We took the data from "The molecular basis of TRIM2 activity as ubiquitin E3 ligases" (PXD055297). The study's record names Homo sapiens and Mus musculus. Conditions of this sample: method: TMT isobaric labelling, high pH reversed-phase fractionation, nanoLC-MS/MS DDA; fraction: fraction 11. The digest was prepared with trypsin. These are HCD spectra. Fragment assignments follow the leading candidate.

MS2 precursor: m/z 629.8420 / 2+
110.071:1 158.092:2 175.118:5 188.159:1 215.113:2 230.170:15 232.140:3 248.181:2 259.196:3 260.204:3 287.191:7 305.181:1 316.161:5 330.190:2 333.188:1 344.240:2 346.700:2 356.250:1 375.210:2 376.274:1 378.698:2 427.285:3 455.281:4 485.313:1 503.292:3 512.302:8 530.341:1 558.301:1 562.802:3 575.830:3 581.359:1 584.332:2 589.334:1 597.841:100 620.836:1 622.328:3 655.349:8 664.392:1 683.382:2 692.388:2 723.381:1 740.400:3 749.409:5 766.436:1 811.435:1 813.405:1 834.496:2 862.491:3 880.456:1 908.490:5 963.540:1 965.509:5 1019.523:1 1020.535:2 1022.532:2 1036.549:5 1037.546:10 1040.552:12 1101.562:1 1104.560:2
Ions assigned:
  175.118 y1 +R
  232.140 y2 +G
  333.188 y3 +T
  503.292 y5 +GL
  287.191 b1 +[+229.1629]-G
  455.281 b3 +PA
  512.302 b4 +G
  813.405 b7 +PM[+15.9949]G
  158.092 y1-NH3
  215.113 y2-NH3
  316.161 y3-NH3
  683.382 y7-CH4SO
  740.400 y8-CH4SO
  811.435 y9-CH4SO
  692.388 b6-CH4SO
  749.409 b7-CH4SO
  862.491 b8-CH4SO
  908.490 b8-H2O
  963.540 b9-CH4SO
  259.196 a1
  356.250 a2
  427.285 a3
  597.841 precursor-CH4SO^2
  620.836 precursor-H2O^2
  230.170 intact tag
Best hit: [+229.1629]-GPAGPM[+15.9949]GLTGR
Posterior probability: 0.98
Modified residues: a TMT 6/10/11-plex tag on the N-terminus and oxidation on M6
Formula: C50[13C]4H92N15[15N]O16S
Monoisotopic mass: 1257.6702 Da
Precursor mass error: -0.6 ppm
Matched intensity: 68%
Bonds covered: 8 of 10
Precursor neutral mass: 1257.669 Da